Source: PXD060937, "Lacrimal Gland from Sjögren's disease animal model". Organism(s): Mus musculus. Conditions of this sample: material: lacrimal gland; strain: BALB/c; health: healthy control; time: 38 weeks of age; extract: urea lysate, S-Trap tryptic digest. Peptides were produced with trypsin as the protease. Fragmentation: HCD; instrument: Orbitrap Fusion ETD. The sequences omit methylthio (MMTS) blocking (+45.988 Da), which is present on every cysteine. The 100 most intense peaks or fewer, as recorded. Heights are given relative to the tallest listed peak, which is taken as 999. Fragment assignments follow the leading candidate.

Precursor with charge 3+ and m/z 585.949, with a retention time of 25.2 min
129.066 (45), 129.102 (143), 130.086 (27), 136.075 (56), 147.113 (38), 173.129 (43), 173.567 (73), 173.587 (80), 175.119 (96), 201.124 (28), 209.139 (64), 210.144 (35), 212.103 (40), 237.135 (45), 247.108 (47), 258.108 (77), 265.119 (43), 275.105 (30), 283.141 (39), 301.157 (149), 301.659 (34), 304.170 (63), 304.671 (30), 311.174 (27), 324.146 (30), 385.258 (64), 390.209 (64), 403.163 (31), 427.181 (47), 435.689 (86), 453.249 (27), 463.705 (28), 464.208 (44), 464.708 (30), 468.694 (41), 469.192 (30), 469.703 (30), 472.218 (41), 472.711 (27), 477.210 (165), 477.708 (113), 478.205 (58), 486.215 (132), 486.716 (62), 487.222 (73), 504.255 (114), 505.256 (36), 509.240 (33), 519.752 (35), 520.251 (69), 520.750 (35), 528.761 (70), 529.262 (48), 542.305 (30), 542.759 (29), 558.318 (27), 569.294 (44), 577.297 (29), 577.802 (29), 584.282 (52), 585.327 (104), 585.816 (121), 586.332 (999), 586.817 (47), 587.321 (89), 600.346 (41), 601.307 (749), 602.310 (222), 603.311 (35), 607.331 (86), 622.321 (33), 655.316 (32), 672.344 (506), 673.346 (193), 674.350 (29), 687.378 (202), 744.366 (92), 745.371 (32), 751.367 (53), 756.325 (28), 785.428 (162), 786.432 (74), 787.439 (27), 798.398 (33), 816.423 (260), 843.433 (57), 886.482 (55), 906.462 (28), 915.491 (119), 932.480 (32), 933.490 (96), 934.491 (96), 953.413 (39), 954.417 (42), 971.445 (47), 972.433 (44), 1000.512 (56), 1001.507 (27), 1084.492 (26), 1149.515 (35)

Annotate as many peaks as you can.
| m/z | ion |
|---|---|
| 175.12 | y_1+ |
| 390.21 | y_4+ |
| 504.26 | y_5+ |
| 601.31 | y_6+ |
| 301.16 | y_6++ |
| 672.34 | y_7+ |
| 785.43 | y_8+ |
| 886.48 | y_9+ |
| 1000.51 | y_10+ |
| 1149.52 | y_11+ |
| 607.33 | b_5+ |
| 304.17 | b_5++ |
| 756.33 | b_6+ |
| 435.69 | b_7++ |
| 486.22 | b_8++ |
| 1084.49 | b_9+ |
| 542.76 | b_9++ |
| 584.28 | y_6-NH3+ |
| 655.32 | y_7-NH3+ |
| 453.25 | b_4-NH3+ |
| 427.18 | b_7-NH3++ |
| 953.41 | b_8-H2O+ |
| 477.21 | b_8-H2O++ |
| 129.07 | internal AG |
| 212.10 | internal PN |
| 283.14 | internal APN |
| 301.66 | y_6++ isotope |
| 304.67 | b_5++ isotope |
| 477.71 | b_8-H2O++ isotope |
| 478.21 | b_8-H2O++ 2nd isotope |
| 486.72 | b_8++ isotope |
| 487.22 | b_8++ 2nd isotope |
| 505.26 | y_5+ isotope |
| 602.31 | y_6+ isotope |
| 603.31 | y_6+ 2nd isotope |
| 673.35 | y_7+ isotope |
| 674.35 | y_7+ 2nd isotope |
| 786.43 | y_8+ isotope |
| 787.44 | y_8+ 2nd isotope |
| 954.42 | b_8-H2O+ isotope |
| 1001.51 | y_10+ isotope |

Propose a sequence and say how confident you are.
* KNNIHCNTIAPNAGSR: high

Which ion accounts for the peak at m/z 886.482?
Ion: y_9+. m/z: 886.482. Corresponds to the last 9 residues (TIAPNAGSR), charge 1+.